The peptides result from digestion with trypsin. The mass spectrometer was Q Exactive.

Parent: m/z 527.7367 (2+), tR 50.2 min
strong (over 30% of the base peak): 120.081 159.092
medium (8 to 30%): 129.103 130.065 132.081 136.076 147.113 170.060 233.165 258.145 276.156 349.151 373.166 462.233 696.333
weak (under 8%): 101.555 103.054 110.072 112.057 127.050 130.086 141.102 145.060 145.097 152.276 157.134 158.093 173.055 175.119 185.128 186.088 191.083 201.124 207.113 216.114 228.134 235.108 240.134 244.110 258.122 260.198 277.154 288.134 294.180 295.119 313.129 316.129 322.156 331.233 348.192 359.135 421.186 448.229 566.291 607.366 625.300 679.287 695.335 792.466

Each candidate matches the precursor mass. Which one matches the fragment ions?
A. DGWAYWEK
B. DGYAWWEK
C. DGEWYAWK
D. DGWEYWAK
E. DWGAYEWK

A, which is DGWAYWEK. b and y ions matched in the spectrum: 7 for A, 4 for B, 2 for C, 4 for D and 5 for E.

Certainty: 0.99
Fragment assignments: Imm-W (159.092), Imm-Y (136.076), y5 (696.333), y3 (462.233), y1 (147.113), y1-H2O (129.103), y2 (276.156), y2-H2O (258.145), y1-NH3 (130.086), WE internal (316.129), y4 (625.300), WAY internal (421.186), AY internal (235.108), AY-CO internal (207.113), b3 (359.135), a2 (145.060), GW internal (244.110), WA internal (258.122), b2 (173.055), GW-CO internal (216.114), WE-CO internal (288.134)